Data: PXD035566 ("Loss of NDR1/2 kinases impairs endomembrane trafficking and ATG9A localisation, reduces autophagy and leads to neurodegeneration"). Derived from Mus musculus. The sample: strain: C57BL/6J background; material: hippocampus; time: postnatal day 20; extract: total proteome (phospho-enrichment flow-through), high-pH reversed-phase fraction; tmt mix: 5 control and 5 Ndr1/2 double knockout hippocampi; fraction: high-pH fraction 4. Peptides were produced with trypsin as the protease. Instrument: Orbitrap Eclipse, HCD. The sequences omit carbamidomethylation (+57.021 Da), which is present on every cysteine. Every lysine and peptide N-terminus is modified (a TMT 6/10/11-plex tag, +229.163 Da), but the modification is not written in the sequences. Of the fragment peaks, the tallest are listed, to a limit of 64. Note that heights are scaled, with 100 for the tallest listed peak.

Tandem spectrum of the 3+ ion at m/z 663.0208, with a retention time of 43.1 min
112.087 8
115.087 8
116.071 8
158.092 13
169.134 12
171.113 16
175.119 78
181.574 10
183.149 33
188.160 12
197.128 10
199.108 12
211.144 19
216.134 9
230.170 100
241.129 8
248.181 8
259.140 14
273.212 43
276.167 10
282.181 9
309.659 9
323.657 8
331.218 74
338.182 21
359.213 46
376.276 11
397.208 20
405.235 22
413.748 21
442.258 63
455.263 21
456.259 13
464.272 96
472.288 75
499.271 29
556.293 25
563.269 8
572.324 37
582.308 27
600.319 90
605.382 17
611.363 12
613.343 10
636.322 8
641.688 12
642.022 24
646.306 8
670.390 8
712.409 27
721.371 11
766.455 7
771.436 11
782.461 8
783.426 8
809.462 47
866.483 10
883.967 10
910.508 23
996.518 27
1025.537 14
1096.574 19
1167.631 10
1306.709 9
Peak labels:
- 230.170: tag ion
- 464.272: y8++
- 600.319: b4-CH4SO
- 175.119: y1
- 472.288: y4
- 331.218: a1
- 809.462: y7-NH3
- 359.213: b1
- 183.149: int. PL-CO
- 499.271: b3-CH4SO
- 712.409: y6-NH3
- 996.518: b8-CH4SO
- 642.022: precursor-CH4SO+++ isotope
- 910.508: y8-NH3
- 405.235: y7-NH3++
- 455.263: y4-NH3
- 413.748: y7++
- 397.208: int. PLAD
- 211.144: int. PL
- 1096.574: y10-NH3
- 171.113: int. TP-CO
- 259.140: y2-NH3
- 1025.537: y9-NH3
- 456.259: int. TPTR
- 158.092: y1-NH3
- 641.688: precursor-CH4SO+++
- 611.363: y5-NH3
- 169.134: int. PV-CO
- 199.108: int. TP
- 276.167: y2
- 197.128: int. PV
- 282.181: int. PLA
- 1306.709: y12-NH3
- 563.269: b3
- 112.087: R-NH3 immonium
- 646.306: b4-H2O
Assignment: EM(+15.99)GTPLADTPTRPVTR - fairly confident
Modified residues: oxidation on M2
Measured neutral mass: 1986.041 Da
Stretches of unproven order: M2-G3, T4-D8, P10-R12, P13-V14